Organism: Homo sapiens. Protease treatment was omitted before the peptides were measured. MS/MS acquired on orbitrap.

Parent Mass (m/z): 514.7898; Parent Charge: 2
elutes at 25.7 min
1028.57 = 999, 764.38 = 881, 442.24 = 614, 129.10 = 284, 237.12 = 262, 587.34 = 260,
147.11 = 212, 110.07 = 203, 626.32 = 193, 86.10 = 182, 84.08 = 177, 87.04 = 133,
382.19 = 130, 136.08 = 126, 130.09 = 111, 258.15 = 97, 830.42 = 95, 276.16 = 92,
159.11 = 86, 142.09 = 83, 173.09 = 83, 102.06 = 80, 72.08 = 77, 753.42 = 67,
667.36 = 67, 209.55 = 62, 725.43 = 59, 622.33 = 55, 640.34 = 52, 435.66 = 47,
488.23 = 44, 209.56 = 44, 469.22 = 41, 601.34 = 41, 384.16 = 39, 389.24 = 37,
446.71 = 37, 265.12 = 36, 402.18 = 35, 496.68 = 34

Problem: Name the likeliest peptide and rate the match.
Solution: RVADPTLEK
Conf.: 99%
Competing matches: none

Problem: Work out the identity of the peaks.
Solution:
147.11: y1
276.16: y2
389.24: y3
587.34: y5
442.24: b4
640.34: b6
753.42: b7
129.10: y1-H2O
130.09: y1-NH3
258.15: y2-H2O
622.33: b6-H2O
725.43: a7
1028.57: precursor
72.08: Imm-V
84.08: Imm-K-NH3
86.10: Imm-L/I
102.06: Imm-E

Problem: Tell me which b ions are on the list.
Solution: b4, b6 and b7.

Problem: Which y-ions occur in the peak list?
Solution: y1, y2, y3 and y5.

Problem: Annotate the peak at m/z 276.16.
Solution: m/z 276.16 is y2: the last 2 residues (EK), charge 1+.

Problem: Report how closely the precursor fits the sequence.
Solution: Error -1.1 ppm vs. calculated m/z 514.7904.